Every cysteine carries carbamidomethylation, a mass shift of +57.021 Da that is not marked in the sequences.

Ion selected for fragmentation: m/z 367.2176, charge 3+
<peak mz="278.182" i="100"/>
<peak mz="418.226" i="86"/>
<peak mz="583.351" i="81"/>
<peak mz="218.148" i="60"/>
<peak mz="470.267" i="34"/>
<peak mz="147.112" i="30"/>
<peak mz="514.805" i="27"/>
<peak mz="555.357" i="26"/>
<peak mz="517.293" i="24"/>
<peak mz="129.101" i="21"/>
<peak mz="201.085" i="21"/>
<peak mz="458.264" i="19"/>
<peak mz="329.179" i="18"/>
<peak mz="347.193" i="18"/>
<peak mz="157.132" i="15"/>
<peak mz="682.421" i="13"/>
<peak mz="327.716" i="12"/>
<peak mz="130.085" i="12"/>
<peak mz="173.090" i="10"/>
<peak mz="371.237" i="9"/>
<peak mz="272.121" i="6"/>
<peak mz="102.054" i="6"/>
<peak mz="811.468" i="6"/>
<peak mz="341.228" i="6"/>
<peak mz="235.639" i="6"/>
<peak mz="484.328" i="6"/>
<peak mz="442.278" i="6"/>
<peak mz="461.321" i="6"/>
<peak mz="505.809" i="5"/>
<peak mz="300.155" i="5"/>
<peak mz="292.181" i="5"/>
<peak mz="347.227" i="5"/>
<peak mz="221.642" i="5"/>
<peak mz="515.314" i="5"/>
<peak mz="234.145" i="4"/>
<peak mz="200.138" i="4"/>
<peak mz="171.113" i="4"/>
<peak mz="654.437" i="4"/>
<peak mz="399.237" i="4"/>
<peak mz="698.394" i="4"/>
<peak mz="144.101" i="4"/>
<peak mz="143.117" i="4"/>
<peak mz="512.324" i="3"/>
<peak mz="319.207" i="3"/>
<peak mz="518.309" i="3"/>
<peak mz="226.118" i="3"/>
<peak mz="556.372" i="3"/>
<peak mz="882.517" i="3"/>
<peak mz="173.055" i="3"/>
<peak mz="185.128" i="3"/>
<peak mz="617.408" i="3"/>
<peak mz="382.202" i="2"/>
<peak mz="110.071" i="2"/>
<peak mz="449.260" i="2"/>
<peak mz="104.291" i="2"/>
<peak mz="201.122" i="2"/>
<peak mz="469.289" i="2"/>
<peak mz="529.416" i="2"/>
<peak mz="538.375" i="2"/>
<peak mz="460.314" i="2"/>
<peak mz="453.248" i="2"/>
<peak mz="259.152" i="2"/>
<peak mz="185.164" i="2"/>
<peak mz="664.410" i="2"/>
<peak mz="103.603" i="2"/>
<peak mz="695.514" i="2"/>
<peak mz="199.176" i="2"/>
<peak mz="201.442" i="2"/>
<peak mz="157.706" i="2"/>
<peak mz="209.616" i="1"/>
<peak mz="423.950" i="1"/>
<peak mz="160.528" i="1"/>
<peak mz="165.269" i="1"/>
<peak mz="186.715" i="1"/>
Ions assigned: y1 at 147.112 | y2 at 218.148 | y3 at 347.193 | y4 at 418.226 | y4++ at 209.616 | y5 at 517.293 | y5++ at 259.152 | y8++ at 458.264 | y9++ at 514.805 | b2 at 185.128 | b3 at 341.228 | b4 at 470.267 | b4++ at 235.639 | b5 at 583.351 | b5++ at 292.181 | b6 at 682.421 | b8 at 882.517 | y1-H2O at 129.101 | y1-NH3 at 130.085 | y2-H2O at 200.138 | y2-NH3 at 201.122 | y3-H2O at 329.179 | y8-H2O++ at 449.260 | y9-H2O++ at 505.809 | b4-NH3 at 453.248 | b6-H2O at 664.410 | a2 at 157.132 | a4 at 442.278 | a5 at 555.357 | internal-VA-CO at 143.117 | internal-VA at 171.113 | internal-AE-CO at 173.090 | internal-AE at 201.085 | internal-AEA at 272.121 | internal-VAE at 300.155 | imm E at 102.054
Suggested sequence: ALRELVAEAK, 99%
Intensity explained: 73%
Source protein: Serine/threonine-protein kinase 10 (STK10, O94804)
Protein positions: 302-311
Measured neutral mass: 1098.631 Da
Order taken from the database: none

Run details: The sample was prepared from Homo sapiens. The enzyme used for digestion was trypsin. Fragmented by HCD.